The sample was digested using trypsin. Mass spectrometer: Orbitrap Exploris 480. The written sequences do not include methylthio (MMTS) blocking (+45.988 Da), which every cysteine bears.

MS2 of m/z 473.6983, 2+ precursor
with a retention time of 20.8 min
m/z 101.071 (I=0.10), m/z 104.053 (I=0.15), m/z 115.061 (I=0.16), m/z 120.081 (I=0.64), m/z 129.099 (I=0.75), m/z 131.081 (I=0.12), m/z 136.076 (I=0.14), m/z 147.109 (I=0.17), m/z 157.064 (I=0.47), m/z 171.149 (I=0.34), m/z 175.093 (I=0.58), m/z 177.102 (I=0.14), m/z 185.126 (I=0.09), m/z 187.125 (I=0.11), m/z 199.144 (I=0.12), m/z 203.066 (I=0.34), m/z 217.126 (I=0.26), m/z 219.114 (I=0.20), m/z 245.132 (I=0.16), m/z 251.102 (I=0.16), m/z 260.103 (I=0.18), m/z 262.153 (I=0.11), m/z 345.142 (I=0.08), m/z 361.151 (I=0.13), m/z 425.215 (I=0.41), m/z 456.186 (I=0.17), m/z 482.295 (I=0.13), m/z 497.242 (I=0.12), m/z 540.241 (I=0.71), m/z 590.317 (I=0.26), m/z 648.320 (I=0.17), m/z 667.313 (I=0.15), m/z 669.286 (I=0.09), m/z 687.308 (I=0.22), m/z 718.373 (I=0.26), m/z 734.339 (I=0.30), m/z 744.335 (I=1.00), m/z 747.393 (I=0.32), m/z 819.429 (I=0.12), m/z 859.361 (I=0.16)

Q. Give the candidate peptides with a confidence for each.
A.
#1 SDGFDSYR, secure, 99%

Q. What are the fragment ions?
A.
m/z 425.215: y3
m/z 540.241: y4
m/z 687.308: y5
m/z 744.335: y6
m/z 859.361: y7
m/z 203.066: b2
m/z 120.081: F immonium
m/z 136.076: Y immonium

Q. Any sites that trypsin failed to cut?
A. It has none.

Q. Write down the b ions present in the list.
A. b2.